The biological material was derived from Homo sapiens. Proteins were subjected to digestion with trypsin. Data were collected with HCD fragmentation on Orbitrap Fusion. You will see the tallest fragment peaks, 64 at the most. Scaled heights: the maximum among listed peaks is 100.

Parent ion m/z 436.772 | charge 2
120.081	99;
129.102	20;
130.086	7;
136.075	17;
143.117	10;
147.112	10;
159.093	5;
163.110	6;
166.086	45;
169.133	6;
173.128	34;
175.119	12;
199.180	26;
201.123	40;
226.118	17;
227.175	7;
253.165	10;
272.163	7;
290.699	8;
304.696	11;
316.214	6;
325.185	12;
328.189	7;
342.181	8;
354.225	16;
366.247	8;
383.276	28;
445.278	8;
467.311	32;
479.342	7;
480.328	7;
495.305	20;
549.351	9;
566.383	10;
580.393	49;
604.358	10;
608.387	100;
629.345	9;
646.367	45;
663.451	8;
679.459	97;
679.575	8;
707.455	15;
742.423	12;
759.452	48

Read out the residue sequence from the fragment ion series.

Precursor record: m/z 436.772 | charge 2+ | neutral mass 871.529 Da.

Starting from water plus a proton (19.018), the y series reads from the C-terminus:
y1 166.086: +147.068 = F
y(n) 646.367: +480.281 = unidentified residues
y(n) 759.452: +113.085 = L/I
The gap from the last y ion to the whole peptide (MH+) is 113.08, which corresponds to L/I

b ladder (N-terminus first), start = proton (1.007):
b2 227.175: +226.168 = maybe L/I + L/I
b3 383.276: +156.101 = R
b4 480.328: +97.052 = P
b5 608.387: +128.059 = Q
b6 707.455: +99.068 = V
From the final b ion to the whole peptide (MH+ minus water): 147.07 = F

For the matched peptide, ILRPQVF, the calculated mass is 871.528 Da. Note that the steps do not separate L from I.

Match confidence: 99%
Assignments: 120.08 = F immonium; 166.09 = y1; 199.18 = a2; 226.12 = internal-PQ; 227.18 = b2; 304.70 = b5^2; 325.19 = internal-PQV; 366.25 = b3-NH3; 383.28 = b3; 480.33 = b4; 495.31 = internal-LRPQ; 580.39 = a5; 608.39 = b5; 629.35 = y5-NH3; 646.37 = y5; 679.46 = a6; 707.46 = b6; 742.42 = y6-NH3; 759.45 = y6